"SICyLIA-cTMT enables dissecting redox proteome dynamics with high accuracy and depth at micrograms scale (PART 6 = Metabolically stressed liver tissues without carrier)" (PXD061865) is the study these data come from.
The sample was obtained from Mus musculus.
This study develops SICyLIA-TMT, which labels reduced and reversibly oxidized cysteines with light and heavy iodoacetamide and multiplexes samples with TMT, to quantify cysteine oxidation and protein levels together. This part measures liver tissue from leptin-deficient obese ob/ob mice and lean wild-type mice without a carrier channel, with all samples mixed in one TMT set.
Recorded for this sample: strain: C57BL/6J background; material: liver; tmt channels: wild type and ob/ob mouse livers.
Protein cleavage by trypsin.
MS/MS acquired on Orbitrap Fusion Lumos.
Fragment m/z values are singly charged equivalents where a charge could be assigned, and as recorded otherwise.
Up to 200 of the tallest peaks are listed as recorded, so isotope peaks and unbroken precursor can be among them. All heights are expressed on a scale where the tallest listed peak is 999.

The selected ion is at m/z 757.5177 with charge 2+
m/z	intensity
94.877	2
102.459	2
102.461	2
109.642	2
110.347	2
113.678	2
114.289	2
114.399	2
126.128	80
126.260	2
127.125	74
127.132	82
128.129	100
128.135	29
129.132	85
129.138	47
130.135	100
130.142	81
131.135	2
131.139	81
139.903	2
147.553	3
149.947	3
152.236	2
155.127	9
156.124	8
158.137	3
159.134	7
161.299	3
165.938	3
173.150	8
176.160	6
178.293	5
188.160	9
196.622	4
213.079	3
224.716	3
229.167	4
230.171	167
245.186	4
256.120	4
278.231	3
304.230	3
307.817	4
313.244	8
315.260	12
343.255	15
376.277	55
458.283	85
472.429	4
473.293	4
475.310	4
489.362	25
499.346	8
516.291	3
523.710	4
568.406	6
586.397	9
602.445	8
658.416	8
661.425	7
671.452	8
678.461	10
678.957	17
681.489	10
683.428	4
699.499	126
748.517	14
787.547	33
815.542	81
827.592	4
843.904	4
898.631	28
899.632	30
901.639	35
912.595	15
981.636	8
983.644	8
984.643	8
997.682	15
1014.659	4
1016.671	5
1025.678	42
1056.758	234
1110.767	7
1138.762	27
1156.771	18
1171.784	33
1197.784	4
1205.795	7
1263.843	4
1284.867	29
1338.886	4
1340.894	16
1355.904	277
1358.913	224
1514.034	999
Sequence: [+229.1629]-IDK[+229.1629]PILK[+229.1629]
Est. probability: 99%
Theoretical neutral mass: 1513.0212 Da; Precursor mass error: -0.2 ppm; Explained intensity: 75%; Cleavages seen: 6 of 6; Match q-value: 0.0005; Precursor neutral mass: 1513.021 Da
Annotated peaks: 1514.034 [precursor], 1056.758 [y5], 230.171 [cleaved tag], 699.499 [y4], 130.135 [reporter ion], 128.129 [reporter ion], 458.283 [b2], 129.132 [reporter ion], 127.132 [reporter ion], 131.139 [reporter ion], 815.542 [b3], 130.142 [reporter ion], 126.128 [reporter ion], 127.125 [reporter ion], 376.277 [y1], 129.138 [reporter ion], 1025.678 [b5], 787.547 [a3], 1171.784 [y6], 128.135 [reporter ion], 1138.762 [b6], 489.362 [y2], 343.255 [b1], 997.682 [a5], 912.595 [b4], 748.517 [precursor-H2O++], 315.260 [a1], 681.489 [y4-H2O], 586.397 [y6++], 602.445 [y3], 1110.767 [a6], 568.406 [int(K[+229.1629]PI)], 683.428 [int(DK[+229.1629]PI)], 131.135 [reporter ion]